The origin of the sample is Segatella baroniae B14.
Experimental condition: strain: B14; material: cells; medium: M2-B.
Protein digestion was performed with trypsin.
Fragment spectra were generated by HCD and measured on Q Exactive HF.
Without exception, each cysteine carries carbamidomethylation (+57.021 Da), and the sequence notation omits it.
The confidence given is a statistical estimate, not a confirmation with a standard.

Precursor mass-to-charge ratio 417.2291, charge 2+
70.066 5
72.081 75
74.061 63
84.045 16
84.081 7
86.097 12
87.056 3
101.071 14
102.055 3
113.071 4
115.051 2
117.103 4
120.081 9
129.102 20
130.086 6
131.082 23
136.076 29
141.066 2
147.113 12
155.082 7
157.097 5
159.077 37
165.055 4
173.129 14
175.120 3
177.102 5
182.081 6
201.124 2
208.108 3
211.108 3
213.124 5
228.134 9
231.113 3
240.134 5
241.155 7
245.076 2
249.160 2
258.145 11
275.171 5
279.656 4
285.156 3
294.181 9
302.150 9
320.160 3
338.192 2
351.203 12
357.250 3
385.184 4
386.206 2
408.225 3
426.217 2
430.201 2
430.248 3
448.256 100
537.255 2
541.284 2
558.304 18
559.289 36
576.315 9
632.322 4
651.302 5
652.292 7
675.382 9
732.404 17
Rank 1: TGVQPGFK (prob. 99%)
Elemental formula: C38H60N10O11 | Calculated mass: 832.4443 Da | Error: -0.8 ppm | Backbone bonds with an ion: 7 of 7 | Species: Segatella baroniae | Measured neutral mass: 832.444 Da | Residues whose order the peaks leave open: none
Ion assignments: {"70.07": "Imm-P", "72.08": "Imm-V", "74.06": "a1", "84.05": "Imm-Q-NH3", "84.08": "Imm-K-NH3", "101.07": "Imm-Q", "120.08": "Imm-F", "129.10": "y1-H2O", "130.09": "y1-NH3", "131.08": "a2", "141.07": "b2-H2O", "147.11": "y1", "155.08": "internal PG", "157.10": "internal GV", "159.08": "b2", "228.13": "internal VQ", "240.13": "b3-H2O", "258.15": "b3", "285.16": "internal GVQ", "294.18": "y2", "302.15": "internal PGF", "338.19": "y6^2+", "351.20": "y3", "386.21": "b4", "408.23": "p-H2O^2+", "430.25": "y4-H2O", "448.26": "y4", "559.29": "y5-NH3", "576.32": "y5", "675.38": "y6", "732.40": "y7"}